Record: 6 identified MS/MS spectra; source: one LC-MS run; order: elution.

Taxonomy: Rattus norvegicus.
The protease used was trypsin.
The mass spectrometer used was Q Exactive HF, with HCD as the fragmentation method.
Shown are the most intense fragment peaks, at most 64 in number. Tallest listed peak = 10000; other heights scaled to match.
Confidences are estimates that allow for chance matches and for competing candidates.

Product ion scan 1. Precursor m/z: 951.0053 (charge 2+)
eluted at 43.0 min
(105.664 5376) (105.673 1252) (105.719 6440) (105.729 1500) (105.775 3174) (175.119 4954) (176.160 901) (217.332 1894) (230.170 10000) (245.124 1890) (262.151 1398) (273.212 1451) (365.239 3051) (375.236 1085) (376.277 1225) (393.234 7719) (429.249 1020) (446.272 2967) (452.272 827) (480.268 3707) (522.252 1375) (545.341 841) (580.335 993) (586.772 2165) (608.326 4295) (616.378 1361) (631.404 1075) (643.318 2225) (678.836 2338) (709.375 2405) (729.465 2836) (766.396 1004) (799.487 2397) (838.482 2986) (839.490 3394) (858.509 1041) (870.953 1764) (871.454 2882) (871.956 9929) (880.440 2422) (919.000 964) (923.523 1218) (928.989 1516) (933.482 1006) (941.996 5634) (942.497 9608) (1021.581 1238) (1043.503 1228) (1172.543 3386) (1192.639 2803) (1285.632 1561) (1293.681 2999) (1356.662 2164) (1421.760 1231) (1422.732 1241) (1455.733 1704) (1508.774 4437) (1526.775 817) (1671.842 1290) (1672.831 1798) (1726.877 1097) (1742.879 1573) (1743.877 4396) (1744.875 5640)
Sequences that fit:
1. [+229.1629]-YSQTGNYELAVALSR (high, 99%)
Calculated monoisotopic mass: 1899.9893 Da | Matched intensity: 55% | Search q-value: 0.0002
Identified fragments:
(105.664 5376)[none] (105.673 1252)[none] (105.719 6440)[none] (105.729 1500)[none] (105.775 3174)[none] (175.119 4954)[y1] (176.160 901)[none] (217.332 1894)[none] (230.170 10000)[tag ion] (245.124 1890)[y2-NH3] (262.151 1398)[y2] (273.212 1451)[none] (365.239 3051)[y7^2+] (375.236 1085)[y3] (376.277 1225)[none] (393.234 7719)[b1] (429.249 1020)[y4-NH3] (446.272 2967)[y4] (452.272 827)[a2] (480.268 3707)[b2] (522.252 1375)[none] (545.341 841)[y5] (580.335 993)[a3] (586.772 2165)[none] (608.326 4295)[b3] (616.378 1361)[y6] (631.404 1075)[none] (643.318 2225)[none] (678.836 2338)[none] (709.375 2405)[b4] (729.465 2836)[y7] (766.396 1004)[b5] (799.487 2397)[none] (838.482 2986)[none] (839.490 3394)[none] (858.509 1041)[y8] (870.953 1764)[none] (871.454 2882)[none] (871.956 9929)[none] (880.440 2422)[b6] (919.000 964)[none] (923.523 1218)[none] (928.989 1516)[none] (933.482 1006)[none] (941.996 5634)[precursor-H2O^2+] (942.497 9608)[precursor-NH3^2+] (1021.581 1238)[y9] (1043.503 1228)[b7] (1172.543 3386)[b8] (1192.639 2803)[y11] (1285.632 1561)[b9] (1293.681 2999)[y12] (1356.662 2164)[b10] (1421.760 1231)[none] (1422.732 1241)[none] (1455.733 1704)[b11] (1508.774 4437)[y14] (1526.775 817)[b12] (1671.842 1290)[none] (1672.831 1798)[none] (1726.877 1097)[b14] (1742.879 1573)[none] (1743.877 4396)[none] (1744.875 5640)[none]

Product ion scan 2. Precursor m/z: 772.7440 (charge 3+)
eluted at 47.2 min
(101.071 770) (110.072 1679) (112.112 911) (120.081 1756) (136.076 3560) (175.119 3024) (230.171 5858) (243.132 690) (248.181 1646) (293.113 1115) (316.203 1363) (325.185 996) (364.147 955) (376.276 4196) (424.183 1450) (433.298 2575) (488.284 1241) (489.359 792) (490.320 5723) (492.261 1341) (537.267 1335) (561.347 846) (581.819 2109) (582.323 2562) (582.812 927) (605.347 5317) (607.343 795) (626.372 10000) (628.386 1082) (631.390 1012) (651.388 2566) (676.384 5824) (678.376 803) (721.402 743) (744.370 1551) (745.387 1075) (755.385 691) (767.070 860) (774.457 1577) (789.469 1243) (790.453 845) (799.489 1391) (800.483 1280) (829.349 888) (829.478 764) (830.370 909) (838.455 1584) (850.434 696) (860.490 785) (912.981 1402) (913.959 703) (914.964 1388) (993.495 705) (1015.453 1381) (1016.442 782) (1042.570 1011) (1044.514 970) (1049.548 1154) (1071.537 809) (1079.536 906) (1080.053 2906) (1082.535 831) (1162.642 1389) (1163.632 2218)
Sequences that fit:
1. [+229.1629]-FDSTGYDK[+229.1629]DLVEALER (fairly high, 90%)
Calculated monoisotopic mass: 2315.2051 Da | Matched intensity: 24% | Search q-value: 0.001
Identified fragments:
(101.071 770)[none] (110.072 1679)[none] (112.112 911)[none] (120.081 1756)[imm. F] (136.076 3560)[imm. Y] (175.119 3024)[y1] (230.171 5858)[tag ion] (243.132 690)[none] (248.181 1646)[none] (293.113 1115)[none] (316.203 1363)[none] (325.185 996)[none] (364.147 955)[none] (376.276 4196)[none] (424.183 1450)[none] (433.298 2575)[none] (488.284 1241)[y4] (489.359 792)[none] (490.320 5723)[none] (492.261 1341)[b2] (537.267 1335)[none] (561.347 846)[none] (581.819 2109)[none] (582.323 2562)[none] (582.812 927)[none] (605.347 5317)[none] (607.343 795)[none] (626.372 10000)[none] (628.386 1082)[none] (631.390 1012)[none] (651.388 2566)[y9^2+] (676.384 5824)[none] (678.376 803)[none] (721.402 743)[none] (744.370 1551)[b9^2+] (745.387 1075)[none] (755.385 691)[none] (767.070 860)[precursor-NH3^3+] (774.457 1577)[none] (789.469 1243)[none] (790.453 845)[none] (799.489 1391)[none] (800.483 1280)[none] (829.349 888)[none] (829.478 764)[y7] (830.370 909)[none] (838.455 1584)[none] (850.434 696)[none] (860.490 785)[none] (912.981 1402)[y14^2+] (913.959 703)[none] (914.964 1388)[b12^2+] (993.495 705)[none] (1015.453 1381)[b7] (1016.442 782)[none] (1042.570 1011)[none] (1044.514 970)[none] (1049.548 1154)[none] (1071.537 809)[b15^2+] (1079.536 906)[none] (1080.053 2906)[none] (1082.535 831)[none] (1162.642 1389)[none] (1163.632 2218)[none]

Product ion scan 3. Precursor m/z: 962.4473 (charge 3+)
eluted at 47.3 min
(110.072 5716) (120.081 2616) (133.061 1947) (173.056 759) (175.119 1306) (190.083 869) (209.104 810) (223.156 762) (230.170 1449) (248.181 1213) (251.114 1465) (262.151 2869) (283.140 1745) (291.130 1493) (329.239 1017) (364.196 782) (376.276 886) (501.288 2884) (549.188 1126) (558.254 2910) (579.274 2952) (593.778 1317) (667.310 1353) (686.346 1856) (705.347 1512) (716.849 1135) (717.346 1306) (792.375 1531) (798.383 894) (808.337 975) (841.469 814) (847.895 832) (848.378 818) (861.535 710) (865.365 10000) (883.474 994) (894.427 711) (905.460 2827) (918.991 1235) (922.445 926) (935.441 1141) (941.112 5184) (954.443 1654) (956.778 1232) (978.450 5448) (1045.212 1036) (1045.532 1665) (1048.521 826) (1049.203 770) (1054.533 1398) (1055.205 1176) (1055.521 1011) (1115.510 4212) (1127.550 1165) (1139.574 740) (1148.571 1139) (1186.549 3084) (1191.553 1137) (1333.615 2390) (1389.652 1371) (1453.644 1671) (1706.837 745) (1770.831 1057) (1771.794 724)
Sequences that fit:
1. [+229.1629]-VGDGM[+15.9949]SLGNDFDVFAHIGNDTSESR (high, 99%)
Calculated monoisotopic mass: 2884.3137 Da | Matched intensity: 71% | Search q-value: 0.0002
Identified fragments:
(110.072 5716)[imm. H] (120.081 2616)[imm. F] (133.061 1947)[none] (173.056 759)[internal-GD] (175.119 1306)[y1] (190.083 869)[none] (209.104 810)[internal-AH] (223.156 762)[none] (230.170 1449)[tag ion] (248.181 1213)[none] (251.114 1465)[none] (262.151 2869)[y2] (283.140 1745)[none] (291.130 1493)[none] (329.239 1017)[b1] (364.196 782)[none] (376.276 886)[none] (501.288 2884)[b3] (549.188 1126)[none] (558.254 2910)[y10^2+] (579.274 2952)[y5] (593.778 1317)[y11^2+] (667.310 1353)[y12^2+] (686.346 1856)[none] (705.347 1512)[b5] (716.849 1135)[y13^2+] (717.346 1306)[y13^2+ isotope] (792.375 1531)[b6] (798.383 894)[none] (808.337 975)[y7] (841.469 814)[b7-CH4SO] (847.895 832)[y15^2+] (848.378 818)[none] (861.535 710)[none] (865.365 10000)[y8] (883.474 994)[none] (894.427 711)[none] (905.460 2827)[b7] (918.991 1235)[none] (922.445 926)[none] (935.441 1141)[none] (941.112 5184)[precursor-CH4SO^3+] (954.443 1654)[b16^2+] (956.778 1232)[precursor-NH3^3+] (978.450 5448)[y9] (1045.212 1036)[none] (1045.532 1665)[none] (1048.521 826)[none] (1049.203 770)[none] (1054.533 1398)[none] (1055.205 1176)[none] (1055.521 1011)[none] (1115.510 4212)[y10] (1127.550 1165)[b10-CH4SO] (1139.574 740)[none] (1148.571 1139)[none] (1186.549 3084)[y11] (1191.553 1137)[b10] (1333.615 2390)[y12] (1389.652 1371)[b12-CH4SO] (1453.644 1671)[b12] (1706.837 745)[none] (1770.831 1057)[b15] (1771.794 724)[none]

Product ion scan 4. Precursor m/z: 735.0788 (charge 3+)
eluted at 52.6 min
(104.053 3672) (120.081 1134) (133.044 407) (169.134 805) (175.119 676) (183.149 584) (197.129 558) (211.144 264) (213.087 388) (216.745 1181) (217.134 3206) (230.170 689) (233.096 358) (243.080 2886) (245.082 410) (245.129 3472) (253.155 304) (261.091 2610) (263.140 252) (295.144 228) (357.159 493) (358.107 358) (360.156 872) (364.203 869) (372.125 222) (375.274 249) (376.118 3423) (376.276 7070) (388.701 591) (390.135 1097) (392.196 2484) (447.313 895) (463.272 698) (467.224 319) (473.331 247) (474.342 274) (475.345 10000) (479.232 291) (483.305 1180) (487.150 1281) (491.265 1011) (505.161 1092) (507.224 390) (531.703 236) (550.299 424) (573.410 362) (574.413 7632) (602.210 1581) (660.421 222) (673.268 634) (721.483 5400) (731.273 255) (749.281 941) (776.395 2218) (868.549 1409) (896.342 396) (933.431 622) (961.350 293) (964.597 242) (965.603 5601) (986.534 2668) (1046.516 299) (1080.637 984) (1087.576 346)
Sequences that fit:
1. [+229.1629]-SC[+57.0215]PPFDIVIDGLNVAK[+229.1629] (fairly high, 90%)
Calculated monoisotopic mass: 2202.2124 Da | Matched intensity: 12% | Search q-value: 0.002
Identified fragments:
(104.053 3672)[none] (120.081 1134)[imm. F] (133.044 407)[imm. C(cam)] (169.134 805)[none] (175.119 676)[none] (183.149 584)[none] (197.129 558)[none] (211.144 264)[none] (213.087 388)[none] (216.745 1181)[none] (217.134 3206)[none] (230.170 689)[tag ion] (233.096 358)[none] (243.080 2886)[none] (245.082 410)[none] (245.129 3472)[none] (253.155 304)[none] (261.091 2610)[none] (263.140 252)[none] (295.144 228)[none] (357.159 493)[none] (358.107 358)[none] (360.156 872)[none] (364.203 869)[none] (372.125 222)[none] (375.274 249)[none] (376.118 3423)[none] (376.276 7070)[y1] (388.701 591)[none] (390.135 1097)[none] (392.196 2484)[none] (447.313 895)[y2] (463.272 698)[none] (467.224 319)[none] (473.331 247)[none] (474.342 274)[none] (475.345 10000)[none] (479.232 291)[none] (483.305 1180)[none] (487.150 1281)[none] (491.265 1011)[none] (505.161 1092)[none] (507.224 390)[none] (531.703 236)[none] (550.299 424)[none] (573.410 362)[none] (574.413 7632)[none] (602.210 1581)[none] (660.421 222)[y4] (673.268 634)[none] (721.483 5400)[none] (731.273 255)[none] (749.281 941)[none] (776.395 2218)[none] (868.549 1409)[none] (896.342 396)[none] (933.431 622)[b6] (961.350 293)[none] (964.597 242)[none] (965.603 5601)[none] (986.534 2668)[none] (1046.516 299)[b7] (1080.637 984)[none] (1087.576 346)[none]

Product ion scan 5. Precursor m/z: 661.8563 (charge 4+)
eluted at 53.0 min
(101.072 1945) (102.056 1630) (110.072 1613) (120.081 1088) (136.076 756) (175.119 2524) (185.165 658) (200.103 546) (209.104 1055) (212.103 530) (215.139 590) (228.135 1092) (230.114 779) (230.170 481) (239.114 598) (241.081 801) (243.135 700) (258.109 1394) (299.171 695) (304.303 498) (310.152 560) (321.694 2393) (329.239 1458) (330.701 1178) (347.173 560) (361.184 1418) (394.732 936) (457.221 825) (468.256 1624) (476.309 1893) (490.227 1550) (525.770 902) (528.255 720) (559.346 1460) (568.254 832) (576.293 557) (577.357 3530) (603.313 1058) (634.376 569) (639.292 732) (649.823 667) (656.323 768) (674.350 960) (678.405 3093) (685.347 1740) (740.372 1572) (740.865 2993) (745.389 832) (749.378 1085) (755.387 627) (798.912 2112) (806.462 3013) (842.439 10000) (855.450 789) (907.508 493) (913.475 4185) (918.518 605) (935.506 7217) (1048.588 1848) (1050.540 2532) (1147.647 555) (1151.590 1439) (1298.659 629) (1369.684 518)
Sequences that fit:
1. [+229.1629]-VFTTQELVQAFTHAPAALEADR (high, 99%)
Calculated monoisotopic mass: 2643.3860 Da | Matched intensity: 86% | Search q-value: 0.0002
Identified fragments:
(101.072 1945)[imm. Q] (102.056 1630)[imm. E] (110.072 1613)[imm. H] (120.081 1088)[imm. F] (136.076 756)[none] (175.119 2524)[y1] (185.165 658)[none] (200.103 546)[internal-QA] (209.104 1055)[internal-HA] (212.103 530)[internal-TQ-H2O] (215.139 590)[internal-EL-CO] (228.135 1092)[internal-VQ] (230.114 779)[internal-TQ] (230.170 481)[tag ion] (239.114 598)[internal-TH] (241.081 801)[none] (243.135 700)[internal-EL] (258.109 1394)[internal-QE] (299.171 695)[internal-VQA] (304.303 498)[none] (310.152 560)[internal-THA] (321.694 2393)[none] (329.239 1458)[b1] (330.701 1178)[none] (347.173 560)[internal-QAF] (361.184 1418)[y3] (394.732 936)[none] (457.221 825)[internal-AFTH] (468.256 1624)[none] (476.309 1893)[b2] (490.227 1550)[y4] (525.770 902)[y10^2+] (528.255 720)[none] (559.346 1460)[b3-H2O] (568.254 832)[none] (576.293 557)[y11^2+] (577.357 3530)[b3] (603.313 1058)[y5] (634.376 569)[none] (639.292 732)[none] (649.823 667)[y12^2+] (656.323 768)[none] (674.350 960)[y6] (678.405 3093)[b4] (685.347 1740)[y13^2+] (740.372 1572)[y14-H2O^2+] (740.865 2993)[y14-NH3^2+] (745.389 832)[y7] (749.378 1085)[y14^2+] (755.387 627)[none] (798.912 2112)[y15^2+] (806.462 3013)[b5] (842.439 10000)[y8] (855.450 789)[y16^2+] (907.508 493)[a6] (913.475 4185)[y9] (918.518 605)[none] (935.506 7217)[b6] (1048.588 1848)[b7] (1050.540 2532)[y10] (1147.647 555)[b8] (1151.590 1439)[y11] (1298.659 629)[y12] (1369.684 518)[y13]

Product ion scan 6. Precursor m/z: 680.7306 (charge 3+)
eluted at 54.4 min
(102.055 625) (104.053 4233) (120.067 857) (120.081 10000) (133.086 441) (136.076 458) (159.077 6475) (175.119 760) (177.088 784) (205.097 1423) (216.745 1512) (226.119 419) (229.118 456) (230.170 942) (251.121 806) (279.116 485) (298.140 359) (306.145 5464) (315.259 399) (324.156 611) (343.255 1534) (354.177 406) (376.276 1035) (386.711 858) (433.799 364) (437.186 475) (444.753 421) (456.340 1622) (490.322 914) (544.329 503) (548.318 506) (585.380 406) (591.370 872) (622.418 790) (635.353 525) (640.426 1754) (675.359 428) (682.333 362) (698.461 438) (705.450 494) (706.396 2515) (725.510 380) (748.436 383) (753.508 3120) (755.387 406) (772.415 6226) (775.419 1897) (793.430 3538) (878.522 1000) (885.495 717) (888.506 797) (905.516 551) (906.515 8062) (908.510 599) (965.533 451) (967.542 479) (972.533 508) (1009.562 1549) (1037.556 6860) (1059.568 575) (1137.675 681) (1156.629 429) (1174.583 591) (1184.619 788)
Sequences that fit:
1. [+229.1629]-IIPSILDSSLPQQMLR (high, 99%)
Calculated monoisotopic mass: 2039.1652 Da | Matched intensity: 28% | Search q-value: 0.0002
Identified fragments:
(102.055 625)[none] (104.053 4233)[imm. M] (120.067 857)[none] (120.081 10000)[none] (133.086 441)[none] (136.076 458)[none] (159.077 6475)[none] (175.119 760)[y1] (177.088 784)[none] (205.097 1423)[none] (216.745 1512)[none] (226.119 419)[none] (229.118 456)[none] (230.170 942)[tag ion] (251.121 806)[none] (279.116 485)[none] (298.140 359)[none] (306.145 5464)[none] (315.259 399)[a1] (324.156 611)[none] (343.255 1534)[b1] (354.177 406)[internal-PQQ] (376.276 1035)[none] (386.711 858)[y6^2+] (433.799 364)[none] (437.186 475)[none] (444.753 421)[none] (456.340 1622)[b2] (490.322 914)[none] (544.329 503)[none] (548.318 506)[none] (585.380 406)[none] (591.370 872)[none] (622.418 790)[b4-H2O] (635.353 525)[none] (640.426 1754)[b4] (675.359 428)[y5] (682.333 362)[none] (698.461 438)[none] (705.450 494)[none] (706.396 2515)[none] (725.510 380)[a5] (748.436 383)[none] (753.508 3120)[b5] (755.387 406)[y6-NH3] (772.415 6226)[y6] (775.419 1897)[none] (793.430 3538)[none] (878.522 1000)[none] (885.495 717)[y7] (888.506 797)[none] (905.516 551)[none] (906.515 8062)[none] (908.510 599)[none] (965.533 451)[none] (967.542 479)[none] (972.533 508)[y8] (1009.562 1549)[none] (1037.556 6860)[none] (1059.568 575)[y9] (1137.675 681)[b9-H2O] (1156.629 429)[none] (1174.583 591)[y10] (1184.619 788)[none]